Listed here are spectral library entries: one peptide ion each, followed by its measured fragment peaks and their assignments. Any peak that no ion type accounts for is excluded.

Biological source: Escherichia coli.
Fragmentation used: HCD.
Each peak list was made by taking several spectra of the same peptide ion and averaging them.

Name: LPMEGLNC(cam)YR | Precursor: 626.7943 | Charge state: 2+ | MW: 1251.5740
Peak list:
    911.403|100% <y7>
    1042.443|82% <y8>
    782.360|78% <y6>
    183.149|42% <a2>
    211.144|34% <b2>
    570.253|30% <y9++>
    175.119|30% <y1>
    104.053|30% <Imm-M>
    136.076|26% <Imm-Y>
    612.255|25% <y4>
    358.142|22% <internal PME>
    1139.490|19% <y9>
    725.339|7% <y5>
    498.212|6% <y3>
    893.393|4% <y7-H2O>
Probability: 99%